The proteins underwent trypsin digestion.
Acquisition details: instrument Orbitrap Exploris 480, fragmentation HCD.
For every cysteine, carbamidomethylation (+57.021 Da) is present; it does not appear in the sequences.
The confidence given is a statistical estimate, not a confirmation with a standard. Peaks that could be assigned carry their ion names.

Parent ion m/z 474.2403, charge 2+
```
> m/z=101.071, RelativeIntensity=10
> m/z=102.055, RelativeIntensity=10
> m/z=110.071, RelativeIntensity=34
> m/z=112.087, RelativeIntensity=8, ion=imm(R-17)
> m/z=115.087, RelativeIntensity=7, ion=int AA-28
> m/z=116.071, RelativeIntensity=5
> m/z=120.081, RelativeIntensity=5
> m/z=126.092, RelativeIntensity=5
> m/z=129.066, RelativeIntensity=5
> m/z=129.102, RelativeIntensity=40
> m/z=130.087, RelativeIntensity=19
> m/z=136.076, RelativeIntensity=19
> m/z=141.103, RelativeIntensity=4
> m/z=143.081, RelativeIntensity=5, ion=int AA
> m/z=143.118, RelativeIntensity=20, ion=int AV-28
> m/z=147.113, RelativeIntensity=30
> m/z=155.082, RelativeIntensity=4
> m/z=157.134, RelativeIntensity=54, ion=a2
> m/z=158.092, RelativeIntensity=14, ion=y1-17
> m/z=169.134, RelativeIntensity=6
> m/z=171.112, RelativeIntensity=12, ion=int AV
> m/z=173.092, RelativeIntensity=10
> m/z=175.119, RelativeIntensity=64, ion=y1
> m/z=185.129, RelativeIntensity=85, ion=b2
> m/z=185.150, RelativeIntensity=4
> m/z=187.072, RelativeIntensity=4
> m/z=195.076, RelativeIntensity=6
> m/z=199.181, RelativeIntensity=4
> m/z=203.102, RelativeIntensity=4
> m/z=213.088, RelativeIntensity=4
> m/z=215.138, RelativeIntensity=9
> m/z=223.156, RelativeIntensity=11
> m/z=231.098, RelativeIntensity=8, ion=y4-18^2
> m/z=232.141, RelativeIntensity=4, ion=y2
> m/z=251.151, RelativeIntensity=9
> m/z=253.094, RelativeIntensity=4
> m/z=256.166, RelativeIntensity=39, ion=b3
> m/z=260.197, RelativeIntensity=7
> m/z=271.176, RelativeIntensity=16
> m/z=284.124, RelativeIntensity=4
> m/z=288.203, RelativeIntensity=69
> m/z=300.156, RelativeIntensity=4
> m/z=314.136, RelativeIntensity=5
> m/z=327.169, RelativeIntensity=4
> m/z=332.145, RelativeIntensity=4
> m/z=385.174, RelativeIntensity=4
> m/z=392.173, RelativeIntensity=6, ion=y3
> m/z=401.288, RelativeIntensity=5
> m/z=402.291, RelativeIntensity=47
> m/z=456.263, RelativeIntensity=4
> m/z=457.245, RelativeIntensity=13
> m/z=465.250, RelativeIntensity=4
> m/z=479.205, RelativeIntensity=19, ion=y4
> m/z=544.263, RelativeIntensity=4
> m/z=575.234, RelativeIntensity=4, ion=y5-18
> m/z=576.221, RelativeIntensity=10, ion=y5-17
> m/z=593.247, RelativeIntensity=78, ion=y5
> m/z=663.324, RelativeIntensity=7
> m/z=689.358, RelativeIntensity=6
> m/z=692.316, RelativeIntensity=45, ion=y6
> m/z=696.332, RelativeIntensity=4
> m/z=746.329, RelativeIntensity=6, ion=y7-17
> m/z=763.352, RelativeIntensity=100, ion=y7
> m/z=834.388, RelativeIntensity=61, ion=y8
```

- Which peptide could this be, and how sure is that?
  IAAVNSCGR
Certainty: 0.99
Alternative assignments: -

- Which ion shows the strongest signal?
  m/z 763.352 = y7; the last 7 residues (AVNSCGR), charge 1+.

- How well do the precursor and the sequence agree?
  Theoretical m/z = 474.2400, thus error = +0.6 ppm.

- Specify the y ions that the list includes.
  y1, y2, y3, y4, y5, y6, y7 and y8.